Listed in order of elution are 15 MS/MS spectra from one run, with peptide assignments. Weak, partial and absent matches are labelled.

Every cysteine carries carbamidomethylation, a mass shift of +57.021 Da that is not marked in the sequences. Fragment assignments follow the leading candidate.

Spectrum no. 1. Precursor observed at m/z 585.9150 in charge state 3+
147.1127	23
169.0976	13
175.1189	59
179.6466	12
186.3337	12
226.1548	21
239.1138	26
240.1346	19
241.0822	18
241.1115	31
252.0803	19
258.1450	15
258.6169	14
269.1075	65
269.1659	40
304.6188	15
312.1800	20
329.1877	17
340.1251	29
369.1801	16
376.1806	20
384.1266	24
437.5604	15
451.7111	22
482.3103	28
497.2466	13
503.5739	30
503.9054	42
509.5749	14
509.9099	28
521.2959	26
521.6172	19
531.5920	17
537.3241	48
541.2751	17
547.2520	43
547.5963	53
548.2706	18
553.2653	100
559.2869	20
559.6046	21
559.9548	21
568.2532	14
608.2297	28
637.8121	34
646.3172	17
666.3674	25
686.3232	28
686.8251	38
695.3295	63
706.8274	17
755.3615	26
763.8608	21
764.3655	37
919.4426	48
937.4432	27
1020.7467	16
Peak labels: 553.2653 -> precursor-98^3+, 269.1075 -> b2, 695.3295 -> y12-98^2+, 175.1189 -> y1, 537.3241 -> y4, 269.1659 -> y4^2+, 764.3655 -> y6-17, 637.8121 -> y11-98^2+, 241.1115 -> a2, 340.1251 -> HDS internal, 608.2297 -> b5, 937.4432 -> y8-98, 666.3674 -> y5, 384.1266 -> b3, 226.1548 -> PK internal, 763.8608 -> y13-98^2+, 312.1800 -> y2, 304.6188 -> b5^2+
Proposed peptides: {"MHDSHLSS(ph)DEPKHR": "possible, 55%", "MHDSHLS(ph)SDEPKHR": "possible, 45%"}

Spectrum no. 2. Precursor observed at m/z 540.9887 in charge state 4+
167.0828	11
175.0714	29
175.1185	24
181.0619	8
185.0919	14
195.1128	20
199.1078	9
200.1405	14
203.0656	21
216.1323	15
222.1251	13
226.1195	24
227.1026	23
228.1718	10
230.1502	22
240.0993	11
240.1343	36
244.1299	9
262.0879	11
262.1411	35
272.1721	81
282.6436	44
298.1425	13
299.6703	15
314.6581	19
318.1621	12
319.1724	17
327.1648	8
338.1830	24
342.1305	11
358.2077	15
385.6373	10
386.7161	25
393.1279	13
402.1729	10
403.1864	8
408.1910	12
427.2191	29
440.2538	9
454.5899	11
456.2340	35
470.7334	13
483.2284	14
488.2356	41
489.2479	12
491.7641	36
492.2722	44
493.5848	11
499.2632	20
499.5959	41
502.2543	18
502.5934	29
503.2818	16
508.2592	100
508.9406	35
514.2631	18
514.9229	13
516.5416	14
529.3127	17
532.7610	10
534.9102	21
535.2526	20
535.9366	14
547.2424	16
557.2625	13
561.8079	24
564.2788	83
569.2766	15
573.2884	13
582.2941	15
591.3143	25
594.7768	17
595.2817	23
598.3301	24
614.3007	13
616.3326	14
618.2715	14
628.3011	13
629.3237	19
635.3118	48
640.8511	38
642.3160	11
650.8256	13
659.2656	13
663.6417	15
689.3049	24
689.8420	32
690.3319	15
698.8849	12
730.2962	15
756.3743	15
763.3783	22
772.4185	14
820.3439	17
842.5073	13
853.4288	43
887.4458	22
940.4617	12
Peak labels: 853.4288 -> y8, 456.2340 -> y4, 175.0714 -> a2, 427.2191 -> y8^2+, 175.1185 -> y1, 203.0656 -> b2, 820.3439 -> y15-18^2+, 319.1724 -> y3, 756.3743 -> y7, 569.2766 -> y11-18^2+, 298.1425 -> b3-18, 470.7334 -> y9^2+, 940.4617 -> y9, 403.1864 -> b4
Proposed peptides: {"DSLSTHTS(ph)PSQSPNSVHGSR": "possible, 40%", "DSLSTHTSPS(ph)QSPNSVHGSR": "unlikely, 35%", "DSLSTHT(ph)SPSQSPNSVHGSR": "unlikely, 5%"}

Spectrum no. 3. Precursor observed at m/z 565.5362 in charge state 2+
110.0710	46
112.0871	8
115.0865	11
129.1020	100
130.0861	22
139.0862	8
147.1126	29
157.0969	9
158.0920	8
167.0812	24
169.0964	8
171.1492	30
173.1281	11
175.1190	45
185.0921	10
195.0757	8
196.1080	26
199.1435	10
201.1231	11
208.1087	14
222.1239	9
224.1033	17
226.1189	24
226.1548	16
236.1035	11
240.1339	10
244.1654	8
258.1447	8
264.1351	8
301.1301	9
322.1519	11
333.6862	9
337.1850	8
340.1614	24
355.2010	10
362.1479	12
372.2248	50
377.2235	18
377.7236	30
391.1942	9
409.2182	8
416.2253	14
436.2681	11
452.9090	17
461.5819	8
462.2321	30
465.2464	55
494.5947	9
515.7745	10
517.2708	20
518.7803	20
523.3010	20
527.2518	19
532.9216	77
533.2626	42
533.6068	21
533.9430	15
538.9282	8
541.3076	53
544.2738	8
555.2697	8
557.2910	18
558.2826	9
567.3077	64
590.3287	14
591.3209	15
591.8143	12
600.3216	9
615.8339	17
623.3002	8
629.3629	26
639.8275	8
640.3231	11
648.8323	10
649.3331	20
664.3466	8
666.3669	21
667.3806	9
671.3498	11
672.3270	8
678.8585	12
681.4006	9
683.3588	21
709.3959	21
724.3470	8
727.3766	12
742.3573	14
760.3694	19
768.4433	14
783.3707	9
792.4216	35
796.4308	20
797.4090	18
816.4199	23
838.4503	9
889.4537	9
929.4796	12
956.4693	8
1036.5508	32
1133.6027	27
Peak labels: none made
Proposed peptides: unknown
Part of the spectrum fits: TTHYGSLPQK, 2+, precursor 566.29. Ions: 147.1126 -> y1, 340.1614 -> b3, 372.2248 -> y3, 629.3629 -> y6, 792.4216 -> y7, 929.4796 -> y8

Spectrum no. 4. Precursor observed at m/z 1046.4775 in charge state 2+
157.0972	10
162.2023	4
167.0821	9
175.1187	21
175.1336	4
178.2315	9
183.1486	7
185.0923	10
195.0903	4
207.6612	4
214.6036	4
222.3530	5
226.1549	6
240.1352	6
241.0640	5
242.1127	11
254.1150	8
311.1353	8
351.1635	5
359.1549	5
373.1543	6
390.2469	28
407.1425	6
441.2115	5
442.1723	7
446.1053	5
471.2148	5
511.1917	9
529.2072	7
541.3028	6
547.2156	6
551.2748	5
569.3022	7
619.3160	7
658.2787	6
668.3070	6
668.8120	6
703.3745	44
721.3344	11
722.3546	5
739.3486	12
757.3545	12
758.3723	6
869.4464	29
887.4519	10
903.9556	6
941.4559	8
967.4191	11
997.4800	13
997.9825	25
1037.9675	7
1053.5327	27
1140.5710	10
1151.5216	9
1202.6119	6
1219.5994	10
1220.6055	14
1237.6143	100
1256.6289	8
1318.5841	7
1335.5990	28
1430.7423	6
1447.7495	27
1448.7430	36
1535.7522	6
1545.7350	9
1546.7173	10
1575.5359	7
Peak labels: 1237.6143 -> y12-98, 703.3745 -> y6, 1448.7430 -> y14-98 iso1, 869.4464 -> y8-98, 1335.5990 -> y12, 390.2469 -> y3, 1447.7495 -> y14-98, 1053.5327 -> y10-98, 997.9825 -> precursor-98^2+ iso1, 175.1187 -> y1, 997.4800 -> precursor-98^2+, 757.3545 -> b8, 739.3486 -> b8-18, 967.4191 -> y8, 242.1127 -> GPS internal, 185.0923 -> PS internal, 157.0972 -> PS-28 internal, 1140.5710 -> y11-98, 1545.7350 -> y14, 1151.5216 -> y10, 167.0821 -> PS-18 internal, 941.4559 -> b10, 1037.9675 -> precursor-17^2+, 442.1723 -> b5-18, 619.3160 -> y12-98^2+, 529.2072 -> b6-18, 1318.5841 -> y12-17, 668.8120 -> y12^2+ iso1, 668.3070 -> y12^2+, 547.2156 -> b6, 373.1543 -> b4, 359.1549 -> PSSS internal
Proposed peptides: {"MGPSSSPIPSPSPS(ph)PTDSKR": "probable, 85%", "MGPSSSPIPSPS(ph)PSPTDSKR": "unlikely, 5%"}
Molecular formula: C84H139N24O34PS | Cleavages seen: 8 of 19 | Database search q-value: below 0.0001

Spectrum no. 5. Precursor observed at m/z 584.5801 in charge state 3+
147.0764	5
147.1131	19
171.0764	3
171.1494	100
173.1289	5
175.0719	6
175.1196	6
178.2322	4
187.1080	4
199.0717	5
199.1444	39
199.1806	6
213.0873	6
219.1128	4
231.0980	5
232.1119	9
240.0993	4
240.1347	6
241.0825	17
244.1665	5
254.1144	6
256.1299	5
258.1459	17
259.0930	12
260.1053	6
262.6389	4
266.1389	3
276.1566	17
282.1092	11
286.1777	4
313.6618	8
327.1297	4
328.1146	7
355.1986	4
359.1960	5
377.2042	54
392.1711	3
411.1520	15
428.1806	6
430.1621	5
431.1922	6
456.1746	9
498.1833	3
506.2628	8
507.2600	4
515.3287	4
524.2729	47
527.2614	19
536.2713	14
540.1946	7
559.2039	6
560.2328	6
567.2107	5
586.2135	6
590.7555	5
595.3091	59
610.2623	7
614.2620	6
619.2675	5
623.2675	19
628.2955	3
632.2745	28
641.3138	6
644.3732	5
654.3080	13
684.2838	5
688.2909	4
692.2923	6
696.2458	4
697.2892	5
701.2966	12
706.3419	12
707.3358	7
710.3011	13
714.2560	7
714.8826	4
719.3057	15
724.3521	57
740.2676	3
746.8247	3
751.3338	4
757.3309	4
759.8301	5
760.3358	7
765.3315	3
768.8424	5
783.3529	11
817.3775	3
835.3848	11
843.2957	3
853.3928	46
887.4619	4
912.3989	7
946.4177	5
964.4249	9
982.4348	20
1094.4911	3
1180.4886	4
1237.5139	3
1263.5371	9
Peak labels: 171.1494 -> a2, 595.3091 -> y5, 724.3521 -> y6, 377.2042 -> y3, 524.2729 -> y4, 853.3928 -> y7, 199.1444 -> b2, 982.4348 -> y8, 147.1131 -> y1, 276.1566 -> y2, 241.0825 -> EE-18 internal, 258.1459 -> y2-18, 259.0930 -> EE internal, 706.3419 -> y6-18, 835.3848 -> y7-18, 964.4249 -> y8-18, 506.2628 -> y4-18, 175.0719 -> SS internal, 213.0873 -> TE-18 internal, 147.0764 -> SS-28 internal, 590.7555 -> y10-98^2+, 231.0980 -> TE internal, 359.1960 -> y3-18, 355.1986 -> b4-18, 187.1080 -> VS internal, 262.6389 -> y4^2+, 219.1128 -> AF internal, 286.1777 -> b3
Proposed peptides: {"VVSSTS(ph)EEEEAFTEK": "likely, 65%", "VVSS(ph)TSEEEEAFTEK": "unlikely, 15%", "VVSST(ph)SEEEEAFTEK": "unlikely, 10%"}

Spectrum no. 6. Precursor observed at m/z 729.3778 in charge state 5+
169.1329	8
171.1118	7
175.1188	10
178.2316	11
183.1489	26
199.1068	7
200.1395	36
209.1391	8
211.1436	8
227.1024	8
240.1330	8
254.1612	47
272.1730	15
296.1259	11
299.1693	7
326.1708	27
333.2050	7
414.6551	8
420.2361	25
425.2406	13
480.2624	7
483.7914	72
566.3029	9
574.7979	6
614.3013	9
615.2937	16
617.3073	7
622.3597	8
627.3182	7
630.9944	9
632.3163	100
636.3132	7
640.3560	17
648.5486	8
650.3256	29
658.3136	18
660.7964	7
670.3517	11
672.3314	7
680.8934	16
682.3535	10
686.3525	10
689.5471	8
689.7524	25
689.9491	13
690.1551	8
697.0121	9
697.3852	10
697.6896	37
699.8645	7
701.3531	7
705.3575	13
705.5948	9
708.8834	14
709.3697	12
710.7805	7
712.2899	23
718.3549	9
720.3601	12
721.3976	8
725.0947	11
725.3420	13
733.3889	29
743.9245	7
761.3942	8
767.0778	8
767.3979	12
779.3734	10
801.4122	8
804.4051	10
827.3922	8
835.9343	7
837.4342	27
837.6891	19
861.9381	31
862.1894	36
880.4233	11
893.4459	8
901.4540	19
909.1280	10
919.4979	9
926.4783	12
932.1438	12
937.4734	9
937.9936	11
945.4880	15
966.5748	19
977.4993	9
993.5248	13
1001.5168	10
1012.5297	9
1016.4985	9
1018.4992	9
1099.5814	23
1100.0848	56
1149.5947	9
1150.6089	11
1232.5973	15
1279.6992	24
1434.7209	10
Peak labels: 483.7914 -> y8^2+, 1100.0848 -> y19^2+ iso1, 200.1395 -> b2, 733.3889 -> y19^3+, 326.1708 -> PLD internal, 689.7524 -> y30^5+ iso1, 1279.6992 -> y11, 1099.5814 -> y19^2+, 901.4540 -> b8-18, 966.5748 -> y8, 640.3560 -> y11^2+, 708.8834 -> y12^2+, 425.2406 -> PLDV internal, 689.9491 -> y30^5+ iso2, 697.3852 -> y6, 1001.5168 -> y17^2+, 1016.4985 -> b9, 689.5471 -> y30^5+, 690.1551 -> y30^5+ iso3, 767.0778 -> y20^3+, 699.8645 -> y12-18^2+
Proposed peptides: {"AKPLDVKS(ph)PEAQTPVQEEAKHPTDIRPPEQVK": "likely, 80%", "AKPLDVKSPEAQT(ph)PVQEEAKHPTDIRPPEQVK": "unlikely, 10%"}

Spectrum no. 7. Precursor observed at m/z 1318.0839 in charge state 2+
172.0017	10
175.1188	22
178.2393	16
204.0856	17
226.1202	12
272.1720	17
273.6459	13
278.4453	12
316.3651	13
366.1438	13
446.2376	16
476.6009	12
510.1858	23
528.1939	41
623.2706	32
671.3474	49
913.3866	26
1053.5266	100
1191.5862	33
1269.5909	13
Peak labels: 1053.5266 -> y10, 671.3474 -> y6, 528.1939 -> b5, 623.2706 -> b6-18, 913.3866 -> b9, 510.1858 -> b5-18, 175.1188 -> y1, 272.1720 -> y2, 446.2376 -> y4, 226.1202 -> PQ internal
Proposed peptides: {"(pyro)-QAEDTISNASSQLSS(ph)PPTSPQSSPR": "likely, 65%", "(pyro)-QAEDTISNASSQLS(ph)SPPTSPQSSPR": "unlikely, 10%", "(pyro)-QAEDTISNASS(ph)QLSSPPTSPQSSPR": "unlikely, 5%", "(pyro)-QAEDTISNAS(ph)SQLSSPPTSPQSSPR": "unlikely, 5%"}

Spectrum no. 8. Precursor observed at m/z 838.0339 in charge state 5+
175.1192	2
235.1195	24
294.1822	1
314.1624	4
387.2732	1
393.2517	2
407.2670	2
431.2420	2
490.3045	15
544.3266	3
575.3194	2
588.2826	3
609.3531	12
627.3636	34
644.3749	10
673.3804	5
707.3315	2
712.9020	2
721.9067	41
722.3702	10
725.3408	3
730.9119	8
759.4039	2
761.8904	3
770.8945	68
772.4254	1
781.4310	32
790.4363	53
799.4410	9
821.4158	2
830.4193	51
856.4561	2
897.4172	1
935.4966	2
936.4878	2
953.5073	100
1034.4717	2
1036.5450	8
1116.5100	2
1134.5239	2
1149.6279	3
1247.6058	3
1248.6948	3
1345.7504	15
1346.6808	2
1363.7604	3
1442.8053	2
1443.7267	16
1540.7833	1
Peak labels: none made
Proposed peptides: unknown

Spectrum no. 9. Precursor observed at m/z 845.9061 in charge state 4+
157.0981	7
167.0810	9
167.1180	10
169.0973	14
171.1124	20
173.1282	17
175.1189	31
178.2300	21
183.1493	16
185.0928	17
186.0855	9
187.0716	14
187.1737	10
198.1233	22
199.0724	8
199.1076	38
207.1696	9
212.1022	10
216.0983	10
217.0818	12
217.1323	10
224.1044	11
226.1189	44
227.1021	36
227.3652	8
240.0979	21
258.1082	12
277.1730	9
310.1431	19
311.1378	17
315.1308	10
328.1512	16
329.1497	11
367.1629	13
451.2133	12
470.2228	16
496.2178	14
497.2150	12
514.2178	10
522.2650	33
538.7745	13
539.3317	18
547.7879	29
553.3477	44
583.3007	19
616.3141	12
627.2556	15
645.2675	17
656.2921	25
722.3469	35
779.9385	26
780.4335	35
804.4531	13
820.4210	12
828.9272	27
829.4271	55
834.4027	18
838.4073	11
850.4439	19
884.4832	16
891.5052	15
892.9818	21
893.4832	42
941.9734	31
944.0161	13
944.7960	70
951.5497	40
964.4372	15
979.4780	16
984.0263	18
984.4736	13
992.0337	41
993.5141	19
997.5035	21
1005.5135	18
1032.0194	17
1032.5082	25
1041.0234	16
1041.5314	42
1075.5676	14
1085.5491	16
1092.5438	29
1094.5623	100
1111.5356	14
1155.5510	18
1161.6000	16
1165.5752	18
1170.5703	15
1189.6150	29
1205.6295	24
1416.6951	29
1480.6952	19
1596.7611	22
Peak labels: 553.3477 -> y5, 893.4832 -> y17-98^2+ iso1, 992.0337 -> y19-98^2+, 951.5497 -> y9, 780.4335 -> y15-98^2+ iso1, 941.9734 -> y17^2+, 175.1189 -> y1, 828.9272 -> y15^2+, 779.9385 -> y15-98^2+, 1032.5082 -> y19-17^2+, 892.9818 -> y17-98^2+, 240.0979 -> b2-18, 1032.0194 -> y19-18^2+, 311.1378 -> b3-18, 645.2675 -> b6, 470.2228 -> PETAA internal, 328.1512 -> PET internal, 1041.0234 -> y19^2+, 627.2556 -> b6-18, 496.2178 -> b5-18, 820.4210 -> y15-17^2+, 258.1082 -> b2, 329.1497 -> b3, 514.2178 -> b5, 277.1730 -> y5^2+
Proposed peptides: {"EQAGQMPETAAGEPTPEPPRTSS(ph)PTSLPPLAR": "possible, 55%", "EQAGQMPETAAGEPTPEPPRTS(ph)SPTSLPPLAR": "unlikely, 20%", "EQAGQMPETAAGEPTPEPPRT(ph)SSPTSLPPLAR": "unlikely, 15%"}

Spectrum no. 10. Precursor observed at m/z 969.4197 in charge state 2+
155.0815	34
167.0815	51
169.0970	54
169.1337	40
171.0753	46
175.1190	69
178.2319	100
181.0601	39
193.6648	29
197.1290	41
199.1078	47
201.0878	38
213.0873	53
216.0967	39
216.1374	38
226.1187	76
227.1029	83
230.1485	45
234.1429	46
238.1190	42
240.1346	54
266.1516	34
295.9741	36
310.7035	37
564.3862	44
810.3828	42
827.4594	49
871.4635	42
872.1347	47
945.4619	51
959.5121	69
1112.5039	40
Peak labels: none made
Proposed peptides: no reliable match

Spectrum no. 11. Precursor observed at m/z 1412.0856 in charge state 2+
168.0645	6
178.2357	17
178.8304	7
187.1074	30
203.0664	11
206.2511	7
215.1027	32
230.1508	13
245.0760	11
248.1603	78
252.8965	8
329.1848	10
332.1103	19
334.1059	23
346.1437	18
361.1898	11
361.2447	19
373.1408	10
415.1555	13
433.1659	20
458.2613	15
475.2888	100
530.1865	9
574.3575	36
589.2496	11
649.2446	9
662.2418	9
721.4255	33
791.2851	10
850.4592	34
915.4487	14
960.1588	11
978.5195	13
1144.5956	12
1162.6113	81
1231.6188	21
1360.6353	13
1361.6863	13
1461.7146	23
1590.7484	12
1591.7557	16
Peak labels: 475.2888 -> y4, 1162.6113 -> y10, 248.1603 -> y2, 574.3575 -> y5, 850.4592 -> y7, 721.4255 -> y6, 215.1027 -> b2, 187.1074 -> a2, 1461.7146 -> y13-98, 334.1059 -> MSD internal, 361.2447 -> y3, 332.1103 -> SDE internal, 346.1437 -> b3, 458.2613 -> y4-17, 978.5195 -> y8, 230.1508 -> y2-18, 1144.5956 -> y10-18, 203.0664 -> SD internal, 361.1898 -> FVN internal, 245.0760 -> DE internal, 329.1848 -> NIT internal, 530.1865 -> b5-18
Proposed peptides: {"DVMSDETNNEETES(ph)PSQEFVNITK": "probable, 95%"}
Molecular formula: C112H176N29O52PS | Cleavages seen: 10 of 23

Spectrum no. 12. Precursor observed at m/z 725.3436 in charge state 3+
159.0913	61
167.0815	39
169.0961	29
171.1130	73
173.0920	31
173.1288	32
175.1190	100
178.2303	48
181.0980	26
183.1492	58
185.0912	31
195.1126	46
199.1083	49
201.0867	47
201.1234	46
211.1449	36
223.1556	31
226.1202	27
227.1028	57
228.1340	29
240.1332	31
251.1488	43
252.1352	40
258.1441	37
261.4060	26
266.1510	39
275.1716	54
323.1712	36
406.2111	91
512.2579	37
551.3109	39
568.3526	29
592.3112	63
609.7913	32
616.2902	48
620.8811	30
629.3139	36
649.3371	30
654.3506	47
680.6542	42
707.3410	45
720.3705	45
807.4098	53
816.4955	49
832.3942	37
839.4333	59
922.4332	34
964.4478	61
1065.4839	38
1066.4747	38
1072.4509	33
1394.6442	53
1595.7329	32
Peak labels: 406.2111 -> y3, 592.3112 -> y5, 964.4478 -> y8, 183.1492 -> a2, 275.1716 -> y2, 616.2902 -> y11-98^2+, 720.3705 -> y6, 1065.4839 -> y9, 832.3942 -> y7-17, 258.1441 -> y2-17, 211.1449 -> b2
Proposed peptides: {"LPTAVSLYS(ph)PTDEQSVMQK": "likely, 80%", "LPTAVS(ph)LYSPTDEQSVMQK": "unlikely, 10%"}

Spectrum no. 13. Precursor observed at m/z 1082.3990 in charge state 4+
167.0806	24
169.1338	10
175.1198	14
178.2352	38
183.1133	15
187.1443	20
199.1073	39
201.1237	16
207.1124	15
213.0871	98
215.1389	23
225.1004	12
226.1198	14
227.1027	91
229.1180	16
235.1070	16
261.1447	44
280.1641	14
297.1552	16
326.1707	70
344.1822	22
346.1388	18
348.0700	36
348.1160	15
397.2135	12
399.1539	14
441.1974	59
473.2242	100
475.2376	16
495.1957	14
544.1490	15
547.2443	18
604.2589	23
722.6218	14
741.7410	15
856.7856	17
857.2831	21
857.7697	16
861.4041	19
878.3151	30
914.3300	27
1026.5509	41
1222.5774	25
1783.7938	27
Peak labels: 473.2242 -> y4, 326.1707 -> DLP internal, 441.1974 -> PEVD internal, 261.1447 -> y2, 878.3151 -> b7, 604.2589 -> y5, 857.2831 -> b15^2+ iso1, 861.4041 -> y7, 346.1388 -> b3-18, 856.7856 -> b15^2+, 235.1070 -> b2, 207.1124 -> a2, 495.1957 -> b4
Proposed peptides: {"FSEMMDHM(ox)GGDEDVDLPEVDGADDDSQDS(ph)DDEKMPDLE": "unlikely, 35%", "FSEMMDHM(ox)GGDEDVDLPEVDGADDDS(ph)QDSDDEKMPDLE": "unlikely, 20%"}

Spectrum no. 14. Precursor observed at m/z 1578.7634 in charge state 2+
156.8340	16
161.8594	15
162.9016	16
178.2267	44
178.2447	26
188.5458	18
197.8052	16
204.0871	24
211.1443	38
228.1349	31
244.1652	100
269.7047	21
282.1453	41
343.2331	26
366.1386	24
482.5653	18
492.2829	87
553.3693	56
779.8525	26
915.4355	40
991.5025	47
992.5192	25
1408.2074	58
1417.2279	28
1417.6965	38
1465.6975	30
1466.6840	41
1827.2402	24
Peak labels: 244.1652 -> y2, 492.2829 -> PPSPL internal, 553.3693 -> y5, 282.1453 -> PPS internal, 1466.6840 -> y12, 228.1349 -> b2, 343.2331 -> y3
Proposed peptides: {"VQPPSPLPSSIDSNSSPEEAT(ph)QFQPIVPK": "unlikely, 35%", "VQPPSPLPSSIDSNSS(ph)PEEATQFQPIVPK": "unlikely, 10%", "VQPPS(ph)PLPSSIDSNSSPEEATQFQPIVPK": "unlikely, 5%"}

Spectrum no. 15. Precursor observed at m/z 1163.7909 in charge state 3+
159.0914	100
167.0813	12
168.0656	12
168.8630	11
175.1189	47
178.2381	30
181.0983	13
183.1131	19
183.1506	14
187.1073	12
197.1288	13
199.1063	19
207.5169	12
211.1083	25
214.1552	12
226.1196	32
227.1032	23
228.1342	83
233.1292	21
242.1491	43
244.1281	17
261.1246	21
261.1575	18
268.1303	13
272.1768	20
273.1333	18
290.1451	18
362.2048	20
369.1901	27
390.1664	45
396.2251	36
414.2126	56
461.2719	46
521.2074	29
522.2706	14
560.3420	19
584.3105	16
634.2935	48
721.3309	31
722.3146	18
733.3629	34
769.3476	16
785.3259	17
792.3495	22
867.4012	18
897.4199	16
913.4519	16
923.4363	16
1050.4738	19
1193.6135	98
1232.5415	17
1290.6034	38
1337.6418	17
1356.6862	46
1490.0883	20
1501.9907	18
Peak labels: none made
Proposed peptides: unknown

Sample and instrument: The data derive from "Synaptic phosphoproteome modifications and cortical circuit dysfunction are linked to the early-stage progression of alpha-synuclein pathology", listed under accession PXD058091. Sample source (organism): Mus musculus. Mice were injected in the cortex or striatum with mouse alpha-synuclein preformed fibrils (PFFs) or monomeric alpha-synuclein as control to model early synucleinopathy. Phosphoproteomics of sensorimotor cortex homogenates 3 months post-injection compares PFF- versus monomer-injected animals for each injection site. Protease used: trypsin. Precursors were fragmented using HCD; instrument: Orbitrap Fusion Lumos.